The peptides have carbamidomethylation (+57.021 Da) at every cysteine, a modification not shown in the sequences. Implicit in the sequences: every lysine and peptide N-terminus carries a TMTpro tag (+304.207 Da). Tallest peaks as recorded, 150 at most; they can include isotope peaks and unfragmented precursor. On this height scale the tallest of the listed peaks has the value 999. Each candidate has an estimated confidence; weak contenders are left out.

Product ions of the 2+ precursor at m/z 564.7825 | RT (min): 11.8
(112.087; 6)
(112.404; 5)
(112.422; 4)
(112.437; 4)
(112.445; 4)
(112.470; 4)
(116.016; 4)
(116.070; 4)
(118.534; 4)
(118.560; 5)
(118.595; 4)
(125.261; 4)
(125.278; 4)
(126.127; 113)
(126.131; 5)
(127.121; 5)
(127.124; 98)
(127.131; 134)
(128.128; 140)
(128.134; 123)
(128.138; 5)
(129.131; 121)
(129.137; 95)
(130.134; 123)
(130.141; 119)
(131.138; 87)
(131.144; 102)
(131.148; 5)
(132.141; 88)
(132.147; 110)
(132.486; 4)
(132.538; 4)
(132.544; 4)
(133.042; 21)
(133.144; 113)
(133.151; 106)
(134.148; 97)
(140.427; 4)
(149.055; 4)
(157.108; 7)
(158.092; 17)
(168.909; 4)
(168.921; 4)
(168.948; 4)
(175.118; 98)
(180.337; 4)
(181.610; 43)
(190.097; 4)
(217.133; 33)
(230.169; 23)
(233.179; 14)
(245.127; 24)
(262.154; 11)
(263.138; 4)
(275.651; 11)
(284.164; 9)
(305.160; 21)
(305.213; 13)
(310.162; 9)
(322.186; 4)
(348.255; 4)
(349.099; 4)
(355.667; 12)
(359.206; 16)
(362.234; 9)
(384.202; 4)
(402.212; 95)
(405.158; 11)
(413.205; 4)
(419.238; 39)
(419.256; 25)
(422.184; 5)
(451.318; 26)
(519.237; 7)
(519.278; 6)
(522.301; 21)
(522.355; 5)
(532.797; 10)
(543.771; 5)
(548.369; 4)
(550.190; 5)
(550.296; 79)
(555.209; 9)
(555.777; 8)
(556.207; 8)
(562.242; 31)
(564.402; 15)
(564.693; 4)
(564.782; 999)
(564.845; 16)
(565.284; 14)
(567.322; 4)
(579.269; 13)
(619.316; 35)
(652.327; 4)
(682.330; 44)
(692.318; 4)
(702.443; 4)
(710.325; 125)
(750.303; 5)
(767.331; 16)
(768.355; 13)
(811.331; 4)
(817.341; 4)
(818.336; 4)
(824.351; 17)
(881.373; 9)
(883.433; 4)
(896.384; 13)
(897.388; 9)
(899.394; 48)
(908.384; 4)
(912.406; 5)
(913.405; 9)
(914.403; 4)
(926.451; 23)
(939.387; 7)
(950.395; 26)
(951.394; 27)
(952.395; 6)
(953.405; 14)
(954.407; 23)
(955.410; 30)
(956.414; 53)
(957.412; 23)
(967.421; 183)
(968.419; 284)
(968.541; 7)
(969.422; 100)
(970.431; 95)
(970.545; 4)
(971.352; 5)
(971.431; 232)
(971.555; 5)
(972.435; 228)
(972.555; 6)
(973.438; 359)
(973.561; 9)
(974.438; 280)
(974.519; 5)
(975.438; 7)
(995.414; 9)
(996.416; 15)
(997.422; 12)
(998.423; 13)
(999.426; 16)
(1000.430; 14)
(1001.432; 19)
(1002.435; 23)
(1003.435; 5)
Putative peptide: GGMCPFR - secure
Elemental formula: C42[13C]7H78N12[15N]2O12S2; Calculated mass: 1127.5541 Da; Precursor mass error: -3.2 ppm; Matched intensity: 56%; Bonds covered: 6 of 6; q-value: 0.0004; Taxon: Homo sapiens; Measured neutral mass: 1127.550 Da
Ion assignments: R-17 immonium = 112.087, reporter = 126.127, reporter = 126.131, reporter = 127.121, reporter = 127.124, reporter = 127.131, reporter = 128.128, reporter = 128.134, reporter = 128.138, reporter = 129.131, reporter = 129.137, reporter = 130.134, reporter = 130.141, reporter = 131.138, reporter = 131.144, reporter = 131.148, reporter = 132.141, reporter = 132.147, C(cam) immonium = 133.042, reporter = 133.144, reporter = 133.151, reporter = 134.148, y1-18 = 157.108, y1-17 = 158.092, y1 = 175.118, y2-17 = 305.160, cleaved tag = 305.213, y2 = 322.186, int. GMC = 349.099, b1 = 362.234, y3-17 = 402.212, int. CPF = 405.158, y3 = 419.238, b2 = 419.256, a3 = 522.301, b3 = 550.296, precursor-18^2+ = 555.777, y4-17 = 562.242, precursor^2+ = 564.782, precursor^2+ M+1 = 565.284, y4 = 579.269, a4 = 682.330, b4-18 = 692.318, b4 = 710.325, y6-17 = 750.303, y6 = 767.331

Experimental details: Source species: Homo sapiens. The digestion used trypsin. Note that the data were acquired on Orbitrap Eclipse with HCD fragmentation.